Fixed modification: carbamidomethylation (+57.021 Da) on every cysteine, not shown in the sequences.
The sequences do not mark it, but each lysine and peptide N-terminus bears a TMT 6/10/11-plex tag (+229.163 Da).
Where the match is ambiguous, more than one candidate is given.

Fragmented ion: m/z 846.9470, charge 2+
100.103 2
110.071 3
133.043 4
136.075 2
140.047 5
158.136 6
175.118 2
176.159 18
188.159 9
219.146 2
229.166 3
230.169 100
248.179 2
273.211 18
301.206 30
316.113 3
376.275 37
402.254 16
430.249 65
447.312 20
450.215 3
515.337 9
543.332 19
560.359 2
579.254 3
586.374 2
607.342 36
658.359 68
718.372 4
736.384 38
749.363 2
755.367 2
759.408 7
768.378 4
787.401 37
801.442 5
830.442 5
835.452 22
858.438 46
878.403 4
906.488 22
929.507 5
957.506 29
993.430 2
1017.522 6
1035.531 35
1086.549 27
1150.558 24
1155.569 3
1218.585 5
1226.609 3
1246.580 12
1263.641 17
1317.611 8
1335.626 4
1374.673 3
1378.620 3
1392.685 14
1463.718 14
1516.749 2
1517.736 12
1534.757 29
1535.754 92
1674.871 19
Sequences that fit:
#1 AEIDEAVECAK	99%
PTMs: only the fixed ones | Precursor mass error: -0.7 ppm | Matched intensity: 75% | Cleavages seen: 10 of 10 | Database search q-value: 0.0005 | Source protein: Pyruvate dehydrogenase E1 component subunit alpha (NEMVEDRAFT_v1g233533, A7SRY1) | Residues: 347-357
Labelled peaks: 230.169 -> intact tag, 658.359 -> b4, 430.249 -> b2, 858.438 -> b6, 736.384 -> y4, 787.401 -> b5, 376.275 -> y1, 607.342 -> y3, 1035.531 -> y7, 301.206 -> b1, 957.506 -> b7, 1086.549 -> b8, 1150.558 -> y8, 906.488 -> y6, 835.452 -> y5, 447.312 -> y2, 543.332 -> b3, 273.211 -> a1, 1263.641 -> y9, 402.254 -> a2, 1392.685 -> y10, 1246.580 -> b9, 515.337 -> a3, 1317.611 -> b10, 759.408 -> a5, 1017.522 -> y7-H2O, 929.507 -> a7, 1218.585 -> a9, 830.442 -> a6, 133.043 -> Imm-C(cam), 718.372 -> y4-H2O, 316.113 -> int. DEA, 1374.673 -> y10-H2O

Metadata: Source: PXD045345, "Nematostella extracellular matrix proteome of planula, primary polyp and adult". The sample originates from Nematostella vectensis. The protease here was trypsin. The instrument in this experiment was Q Exactive.